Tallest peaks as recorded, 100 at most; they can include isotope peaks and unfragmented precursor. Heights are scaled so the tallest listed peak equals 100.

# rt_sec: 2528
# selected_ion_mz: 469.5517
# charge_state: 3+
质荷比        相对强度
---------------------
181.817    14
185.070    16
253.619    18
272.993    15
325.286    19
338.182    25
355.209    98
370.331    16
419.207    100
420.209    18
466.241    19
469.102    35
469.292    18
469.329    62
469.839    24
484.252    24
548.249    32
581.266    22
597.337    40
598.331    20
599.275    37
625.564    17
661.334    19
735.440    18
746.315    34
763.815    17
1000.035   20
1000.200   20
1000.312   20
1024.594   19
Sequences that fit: {"KNPGDSM(ox)IEPM(ox)R": "90%"}
Modified residues: oxidation on M7 and oxidation on M11
Monoisotopic mass: 1405.6330 Da
Mass error: +0.2 ppm
Bond coverage: 4 of 11
Protein: Zeta-carotene desaturase (CT1414, Q8KCK1)
Taxon: Chlorobaculum tepidum
Ions assigned: 419.207 y3, 355.209 y3-64, 597.337 y5-64, 599.275 b6, 746.315 b7, 548.249 y4, 484.252 y4-64, 581.266 b6-18, 661.334 y5, 420.209 y3+i

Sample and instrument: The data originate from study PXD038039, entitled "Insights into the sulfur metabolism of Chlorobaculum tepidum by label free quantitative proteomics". Source species: Chlorobaculum tepidum TLS. Conditions of this sample: material: whole cell lysate; time: 20 hours post incubation. Peptides were produced with trypsin as the protease. How were the ions fragmented? By HCD.